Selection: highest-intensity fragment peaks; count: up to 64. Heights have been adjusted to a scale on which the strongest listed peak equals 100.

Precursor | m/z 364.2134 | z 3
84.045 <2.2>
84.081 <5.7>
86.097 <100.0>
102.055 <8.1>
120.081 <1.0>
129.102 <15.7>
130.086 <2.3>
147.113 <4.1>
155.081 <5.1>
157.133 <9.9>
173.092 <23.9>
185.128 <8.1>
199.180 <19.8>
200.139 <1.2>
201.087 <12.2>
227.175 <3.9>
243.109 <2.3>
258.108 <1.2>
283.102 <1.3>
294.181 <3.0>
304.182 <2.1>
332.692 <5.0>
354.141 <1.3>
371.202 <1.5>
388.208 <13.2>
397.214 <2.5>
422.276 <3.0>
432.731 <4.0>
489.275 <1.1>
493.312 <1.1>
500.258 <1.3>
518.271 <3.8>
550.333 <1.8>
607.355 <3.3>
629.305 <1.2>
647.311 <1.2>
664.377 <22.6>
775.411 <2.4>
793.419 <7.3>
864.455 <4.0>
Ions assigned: y1 = 147.11 | y2 = 294.18 | y3 = 422.28 | y4 = 493.31 | y5 = 550.33 | y6 = 607.36 | y6 2+ = 304.18 | y7 = 664.38 | y7 2+ = 332.69 | y8 = 793.42 | y8 2+ = 397.21 | y9 = 864.46 | y9 2+ = 432.73 | y10 2+ = 489.28 | b2 = 227.18 | y1-H2O = 129.10 | y1-NH3 = 130.09 | y8-H2O = 775.41 | y8-H2O 2+ = 388.21 | a2 = 199.18 | internal LA-CO = 157.13 | internal AE-CO = 173.09 | internal LA = 185.13 | internal AK = 200.14 | internal AE = 201.09 | internal GGGA = 243.11 | internal AEG = 258.11 | Imm-E-H2O = 84.05 | Imm-K-NH3 = 84.08 | Imm-L/I = 86.10 | Imm-E = 102.06 | Imm-F = 120.08
Suggested sequence: ILAEGGGAKFK
Confidence in the match: 99%
PTMs: none; Formula: C50H83N13O14; Monoisotopic mass: 1089.6182 Da; Matched intensity: 95%; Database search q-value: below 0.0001; Observed mass: 1089.618 Da; Order not fixed by the main ion series: none

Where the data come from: The study's record names Homo sapiens and Mus musculus. The proteins were cleaved with trypsin. Note that the instrument was Q Exactive.